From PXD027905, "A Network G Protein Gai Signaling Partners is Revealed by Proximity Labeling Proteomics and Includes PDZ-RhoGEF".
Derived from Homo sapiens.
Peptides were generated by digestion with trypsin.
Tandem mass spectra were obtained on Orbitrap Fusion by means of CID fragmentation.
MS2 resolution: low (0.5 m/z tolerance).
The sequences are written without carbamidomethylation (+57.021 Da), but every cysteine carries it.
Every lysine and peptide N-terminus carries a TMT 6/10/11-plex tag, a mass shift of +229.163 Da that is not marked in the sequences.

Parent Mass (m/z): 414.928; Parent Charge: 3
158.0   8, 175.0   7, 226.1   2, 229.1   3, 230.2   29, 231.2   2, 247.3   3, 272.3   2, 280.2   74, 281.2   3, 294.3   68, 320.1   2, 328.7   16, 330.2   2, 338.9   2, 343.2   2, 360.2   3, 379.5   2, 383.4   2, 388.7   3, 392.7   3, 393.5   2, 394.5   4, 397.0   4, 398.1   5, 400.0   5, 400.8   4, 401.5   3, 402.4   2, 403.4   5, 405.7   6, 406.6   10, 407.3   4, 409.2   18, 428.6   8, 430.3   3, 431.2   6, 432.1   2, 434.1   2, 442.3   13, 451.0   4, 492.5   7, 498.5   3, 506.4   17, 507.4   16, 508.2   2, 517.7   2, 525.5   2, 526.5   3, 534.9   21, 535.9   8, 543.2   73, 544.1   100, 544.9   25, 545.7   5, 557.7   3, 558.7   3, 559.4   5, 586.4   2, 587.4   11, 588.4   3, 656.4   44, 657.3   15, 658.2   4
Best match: KPQAQGR
Estimated confidence: secure
Calculated mass: 1241.7610 Da
Matched intensity: 45%
Backbone bonds with an ion: 6 of 6
Neutral mass: 1241.762 Da
Order not shown by the fragments: none
Ions assigned: 175.0 y1; 280.2 y5++; 294.3 b1++; 328.7 y6++; 360.2 y3; 406.6 b3++; 409.2 parent-H2O+++; 431.2 y4; 432.1 y4 isotope; 442.3 b4++; 506.4 b5++; 534.9 b6++; 587.4 b1; 588.4 b1 isotope; 656.4 y6; 657.3 y6 isotope